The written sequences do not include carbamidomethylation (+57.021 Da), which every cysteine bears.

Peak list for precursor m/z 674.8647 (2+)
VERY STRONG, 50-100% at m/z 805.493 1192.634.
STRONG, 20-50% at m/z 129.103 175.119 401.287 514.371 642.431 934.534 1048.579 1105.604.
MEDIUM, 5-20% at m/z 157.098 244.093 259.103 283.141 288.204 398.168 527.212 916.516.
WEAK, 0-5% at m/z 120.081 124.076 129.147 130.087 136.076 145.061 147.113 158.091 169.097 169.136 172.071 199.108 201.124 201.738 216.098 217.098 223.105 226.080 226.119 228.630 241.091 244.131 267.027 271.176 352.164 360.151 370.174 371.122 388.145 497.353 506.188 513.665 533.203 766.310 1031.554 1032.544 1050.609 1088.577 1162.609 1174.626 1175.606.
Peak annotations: {"y1": 175.12, "y2": 288.20, "y3": 401.29, "y4": 514.37, "y5": 642.43, "y6": 805.49, "y7": 934.53, "y8": 1048.58, "y9": 1105.60, "y10": 1192.63, "b2": 157.10, "b3": 244.13, "b11": 1174.63, "y1-NH3": 158.09, "y2-NH3": 271.18, "y4-NH3": 497.35, "y7-H2O": 916.52, "y8-NH3": 1031.55, "y9-NH3": 1088.58, "y10-NH3": 1175.61, "b3-H2O": 226.12, "b4-H2O": 283.14, "b5-NH3": 398.17, "b6-NH3": 527.21, "a2": 129.10, "internal SG": 145.06, "internal GN": 172.07, "internal NE-CO": 216.10, "internal NE": 244.09, "internal SGN": 259.10, "internal SGNE": 388.15, "imm Y": 136.08}
Top hit: GVSGNEYQILLR - near certain
Modified residues: none | Elemental formula: C59H97N17O19 | Calculated monoisotopic mass: 1347.7147 Da | Precursor error: +0.1 ppm | Matched intensity: 91% | Bond coverage: 10 of 11 | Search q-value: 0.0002 | Source protein: Large ribosomal subunit protein mL51 (LOC113492582, A0A7E5VC80) | Observed mass: 1347.715 Da | Order taken from the database: G1-V2

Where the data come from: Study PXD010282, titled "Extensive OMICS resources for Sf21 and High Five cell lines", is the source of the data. Organisms in this study: Spodoptera frugiperda and Trichoplusia ni. Recorded for this sample: strain: High Five; material: cells; extract: tryptic peptides, high pH reversed-phase prefractionated; method: MaxQuant Andromeda peak list, HCD FTMS. The protein sample was treated with trypsin for digestion. Processing: isotope clusters collapsed and converted to charge 1; other peaks left as measured.